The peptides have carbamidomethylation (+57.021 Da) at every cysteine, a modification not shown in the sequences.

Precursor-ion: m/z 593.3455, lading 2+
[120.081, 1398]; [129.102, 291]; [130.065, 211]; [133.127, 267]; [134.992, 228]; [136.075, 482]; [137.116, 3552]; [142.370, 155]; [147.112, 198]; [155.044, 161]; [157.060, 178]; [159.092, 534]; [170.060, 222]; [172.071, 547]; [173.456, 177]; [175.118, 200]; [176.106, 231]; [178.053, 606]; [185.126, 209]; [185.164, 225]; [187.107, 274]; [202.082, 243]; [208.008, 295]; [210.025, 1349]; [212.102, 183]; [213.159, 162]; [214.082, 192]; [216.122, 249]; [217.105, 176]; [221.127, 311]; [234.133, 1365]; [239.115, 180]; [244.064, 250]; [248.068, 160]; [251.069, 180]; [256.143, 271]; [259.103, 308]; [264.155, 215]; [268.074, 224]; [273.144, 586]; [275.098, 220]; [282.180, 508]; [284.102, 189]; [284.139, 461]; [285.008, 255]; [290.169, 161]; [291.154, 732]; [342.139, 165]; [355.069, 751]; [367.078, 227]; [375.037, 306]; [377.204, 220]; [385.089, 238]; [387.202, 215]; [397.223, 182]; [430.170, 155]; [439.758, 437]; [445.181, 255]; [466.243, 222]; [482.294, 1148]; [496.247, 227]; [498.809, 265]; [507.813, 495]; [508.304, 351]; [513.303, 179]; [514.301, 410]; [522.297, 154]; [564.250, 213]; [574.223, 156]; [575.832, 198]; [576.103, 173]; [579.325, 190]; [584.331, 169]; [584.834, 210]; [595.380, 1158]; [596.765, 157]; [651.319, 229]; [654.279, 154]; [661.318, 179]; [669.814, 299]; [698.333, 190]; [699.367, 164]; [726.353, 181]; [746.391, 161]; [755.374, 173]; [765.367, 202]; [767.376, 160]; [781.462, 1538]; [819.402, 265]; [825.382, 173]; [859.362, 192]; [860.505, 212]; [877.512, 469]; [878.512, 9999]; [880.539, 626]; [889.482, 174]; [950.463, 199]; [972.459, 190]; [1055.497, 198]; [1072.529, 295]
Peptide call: GNK(+8.01)PWISLPR(+10.01)
Confidence: high, 99%
Modified residues: a heavy SILAC label on K3 and a heavy SILAC label on R10 | Precursor mass error: -1.7 ppm | Backbone bonds with an ion: 7 of 9 | Precursor neutral mass: 1184.676 Da
Annotated peaks:
b2-NH3: 155.044
immonium W: 159.092
b2: 172.071
y1: 185.126
int(PW-CO): 256.143
y2: 282.180
int(PW): 284.139
b3-H2O: 290.169
b3-NH3: 291.154
int(WIS): 387.202
int(PWI): 397.223
y7^2: 439.758
y4: 482.294
y8-H2O^2: 498.809
y8^2: 507.813
p-NH3^2: 584.834
y5: 595.380
y6: 781.462
y7-H2O: 860.505
y7: 878.512

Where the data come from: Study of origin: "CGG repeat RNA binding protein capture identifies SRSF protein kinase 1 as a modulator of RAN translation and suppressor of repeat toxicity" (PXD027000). The sample material stems from Homo sapiens. Recorded for this sample: strain: HEK293T; material: cells; extract: FLAG pull-down of PP7-tagged RNA. The protease here was trypsin. The instrument in this experiment was Orbitrap Fusion; ions were fragmented by HCD.